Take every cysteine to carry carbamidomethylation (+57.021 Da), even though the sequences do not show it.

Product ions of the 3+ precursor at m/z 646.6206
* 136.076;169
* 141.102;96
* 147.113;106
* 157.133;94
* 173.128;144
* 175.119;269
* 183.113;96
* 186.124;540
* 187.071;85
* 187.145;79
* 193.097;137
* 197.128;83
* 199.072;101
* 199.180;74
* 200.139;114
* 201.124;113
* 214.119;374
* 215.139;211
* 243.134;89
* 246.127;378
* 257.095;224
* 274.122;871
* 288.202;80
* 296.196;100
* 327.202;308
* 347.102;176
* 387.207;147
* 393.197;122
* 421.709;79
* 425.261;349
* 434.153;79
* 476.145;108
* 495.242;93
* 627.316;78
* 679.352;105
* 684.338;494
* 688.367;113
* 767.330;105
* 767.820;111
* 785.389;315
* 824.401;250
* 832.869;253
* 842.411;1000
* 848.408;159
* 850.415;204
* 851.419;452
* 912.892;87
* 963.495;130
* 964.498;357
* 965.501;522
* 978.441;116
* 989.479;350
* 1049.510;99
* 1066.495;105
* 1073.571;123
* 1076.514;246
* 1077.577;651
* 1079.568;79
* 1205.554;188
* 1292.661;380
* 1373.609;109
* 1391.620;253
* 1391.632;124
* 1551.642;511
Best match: LCLCGEESFGTGSDHIR
Conf.: 99%
Modified residues: only the fixed ones; Elemental formula: C79H124N24O29S2; Monoisotopic mass: 1936.8407 Da; Error: -0.4 ppm; Taxon: Nematostella vectensis; Neutral mass: 1936.840 Da; Stretches of unproven order: G5-E6, S13-D14
Identified fragments: [(175.119, "y1"), (288.202, "y2"), (425.261, "y3"), (627.316, "y5"), (684.338, "y6"), (785.389, "y7"), (393.197, "y7++"), (842.411, "y8"), (421.709, "y8++"), (989.479, "y9"), (495.242, "y9++"), (1076.514, "y10"), (1205.554, "y11"), (1391.620, "y13"), (1551.642, "y14"), (832.869, "y15++"), (912.892, "y16++"), (274.122, "b2"), (387.207, "b3"), (824.401, "y8-H2O"), (1373.609, "y13-H2O"), (767.330, "y14-H2O++"), (767.820, "y14-NH3++"), (246.127, "a2"), (187.071, "int. GE"), (347.102, "int. CGE"), (434.153, "int. CLC"), (476.145, "int. CGEE")]

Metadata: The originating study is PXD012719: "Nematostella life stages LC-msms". The sample under study is from Nematostella vectensis. Digestion protease: trypsin. Measurements were performed with Q Exactive as the instrument. Fragment peaks have been charge-reduced to 1+ wherever their charge could be determined.